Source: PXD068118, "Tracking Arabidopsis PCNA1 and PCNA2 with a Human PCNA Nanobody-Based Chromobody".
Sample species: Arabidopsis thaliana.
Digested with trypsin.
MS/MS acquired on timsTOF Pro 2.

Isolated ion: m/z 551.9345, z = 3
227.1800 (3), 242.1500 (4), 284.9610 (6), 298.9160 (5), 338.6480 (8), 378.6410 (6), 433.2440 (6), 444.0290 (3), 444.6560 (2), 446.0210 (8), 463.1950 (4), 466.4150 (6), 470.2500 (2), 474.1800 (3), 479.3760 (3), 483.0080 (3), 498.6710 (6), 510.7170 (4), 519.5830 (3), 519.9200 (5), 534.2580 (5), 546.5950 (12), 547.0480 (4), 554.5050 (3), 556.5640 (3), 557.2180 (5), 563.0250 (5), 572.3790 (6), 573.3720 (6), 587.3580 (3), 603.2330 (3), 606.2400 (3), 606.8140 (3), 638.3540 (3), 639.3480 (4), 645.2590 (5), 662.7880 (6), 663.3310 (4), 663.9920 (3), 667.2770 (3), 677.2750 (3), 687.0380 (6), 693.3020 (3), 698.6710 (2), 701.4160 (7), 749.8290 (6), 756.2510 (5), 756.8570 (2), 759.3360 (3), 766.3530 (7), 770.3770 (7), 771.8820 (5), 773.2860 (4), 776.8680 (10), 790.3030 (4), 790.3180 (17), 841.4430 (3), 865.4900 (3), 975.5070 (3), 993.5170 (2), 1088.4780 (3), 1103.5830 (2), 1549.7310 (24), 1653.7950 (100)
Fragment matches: 572.3790 [y5], 701.4160 [y6 +E], 993.5170 [y8 +EY], 639.3480 [y10 2+ +RQ], 770.3770 [y12 2+ +DM[Oxidation]], 790.3180 [b6], 975.5070 [y8-H2O], 1103.5830 [y9-H2O], 773.2860 [b6-NH3], 1653.7950 [p]
First choice: NDM[Oxidation]RQEYEQLIAK, probable
Modifications: oxidation on M3 | Molecular formula: C69H112N20O25S | Precursor error: -0.7 ppm | Matched intensity: 37% | Bond coverage: 6 of 12 | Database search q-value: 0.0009 | Protein's organism: Homo sapiens | Termini: one end was not made by the enzyme | Residues whose order the peaks leave open: D2-M3, R4-Q5, Q9-K13